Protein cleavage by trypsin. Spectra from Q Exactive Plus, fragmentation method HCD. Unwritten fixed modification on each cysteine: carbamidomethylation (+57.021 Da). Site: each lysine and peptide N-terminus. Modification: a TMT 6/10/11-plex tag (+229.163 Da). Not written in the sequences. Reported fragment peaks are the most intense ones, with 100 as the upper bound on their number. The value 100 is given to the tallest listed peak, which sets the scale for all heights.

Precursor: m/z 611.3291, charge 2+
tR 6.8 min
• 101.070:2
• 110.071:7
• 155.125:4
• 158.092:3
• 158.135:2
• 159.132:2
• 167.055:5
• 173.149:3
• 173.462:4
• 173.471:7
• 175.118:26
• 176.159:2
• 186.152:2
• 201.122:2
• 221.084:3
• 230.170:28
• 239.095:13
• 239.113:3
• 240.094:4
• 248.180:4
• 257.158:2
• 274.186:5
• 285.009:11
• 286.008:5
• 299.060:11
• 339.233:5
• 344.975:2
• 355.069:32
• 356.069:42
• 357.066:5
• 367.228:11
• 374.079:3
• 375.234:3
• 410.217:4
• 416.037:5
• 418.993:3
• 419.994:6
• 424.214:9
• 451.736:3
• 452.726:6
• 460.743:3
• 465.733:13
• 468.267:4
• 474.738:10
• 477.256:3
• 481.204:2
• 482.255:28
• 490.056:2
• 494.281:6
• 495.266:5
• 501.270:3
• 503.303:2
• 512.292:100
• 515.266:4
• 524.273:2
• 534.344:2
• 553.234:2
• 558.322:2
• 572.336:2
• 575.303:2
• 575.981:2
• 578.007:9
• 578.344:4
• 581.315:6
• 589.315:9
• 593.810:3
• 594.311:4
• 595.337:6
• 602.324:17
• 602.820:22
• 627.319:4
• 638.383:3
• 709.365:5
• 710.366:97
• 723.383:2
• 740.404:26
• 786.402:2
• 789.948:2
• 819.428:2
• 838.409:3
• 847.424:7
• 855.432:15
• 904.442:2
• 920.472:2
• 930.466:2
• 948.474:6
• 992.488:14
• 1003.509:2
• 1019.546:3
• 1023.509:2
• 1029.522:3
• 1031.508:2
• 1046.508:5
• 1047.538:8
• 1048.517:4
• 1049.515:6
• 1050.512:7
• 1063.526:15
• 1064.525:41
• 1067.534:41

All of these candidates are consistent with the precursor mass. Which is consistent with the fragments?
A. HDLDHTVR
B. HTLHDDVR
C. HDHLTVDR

Answer A: HDLDHTVR. Matched b and y ions stand at 17 for A, 8 for B and 7 for C.

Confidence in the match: 0.99
Marked peaks:
* 175.118 = y1+
* 274.186 = y2+
* 375.234 = y3+
* 512.292 = y4+
* 627.319 = y5+
* 740.404 = y6+
* 855.432 = y7+
* 367.228 = b1+
* 482.255 = b2+
* 595.337 = b3+
* 710.366 = b4+
* 847.424 = b5+
* 424.214 = b5++
* 948.474 = b6+
* 474.738 = b6++
* 1047.538 = b7+
* 524.273 = b7++
* 158.092 = y1-NH3+
* 257.158 = y2-NH3+
* 494.281 = y4-H2O+
* 495.266 = y4-NH3+
* 723.383 = y6-NH3+
* 838.409 = y7-NH3+
* 930.466 = b6-H2O+
* 465.733 = b6-H2O++
* 1029.522 = b7-H2O+
* 515.266 = b7-H2O++
* 339.233 = a1+
* 819.428 = a5+
* 920.472 = a6+
* 1019.546 = a7+
* 602.324 = parent-H2O++
* 602.820 = parent-NH3++
* 201.122 = TV internal
* 239.113 = HT internal
* 481.204 = DLDH internal
* 110.071 = imm H
* 230.170 = whole tag